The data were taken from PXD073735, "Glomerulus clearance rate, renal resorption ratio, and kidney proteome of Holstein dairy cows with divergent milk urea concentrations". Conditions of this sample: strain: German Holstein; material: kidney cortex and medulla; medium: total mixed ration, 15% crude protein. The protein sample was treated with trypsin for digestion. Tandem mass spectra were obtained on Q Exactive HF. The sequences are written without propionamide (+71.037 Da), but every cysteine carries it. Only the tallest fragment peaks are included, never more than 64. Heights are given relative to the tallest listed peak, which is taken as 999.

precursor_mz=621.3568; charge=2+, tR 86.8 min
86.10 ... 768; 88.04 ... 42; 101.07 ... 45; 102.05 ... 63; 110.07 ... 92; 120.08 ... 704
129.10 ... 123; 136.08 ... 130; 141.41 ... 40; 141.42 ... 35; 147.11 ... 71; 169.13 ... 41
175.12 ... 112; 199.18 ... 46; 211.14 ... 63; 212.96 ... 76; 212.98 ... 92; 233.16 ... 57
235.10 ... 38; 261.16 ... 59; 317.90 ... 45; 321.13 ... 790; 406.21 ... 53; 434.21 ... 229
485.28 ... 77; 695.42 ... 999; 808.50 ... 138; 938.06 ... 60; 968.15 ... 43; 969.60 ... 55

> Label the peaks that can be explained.
175.12 y1 +R
485.28 y5
695.42 y7 +PL
808.50 y8 +L
321.13 b2 +(+42.01)-MF
434.21 b3 +L
406.21 a3
211.14 internal-LP
233.16 internal-FL-CO
261.16 internal-FL
86.10 imm. L/I
120.08 imm. F

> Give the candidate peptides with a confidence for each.
- (+42.01)-MFLLPLPAAAR (99%)

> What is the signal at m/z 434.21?
Ion b3 is the peak at m/z 434.21: the first 3 residues (MFL), charge 1+.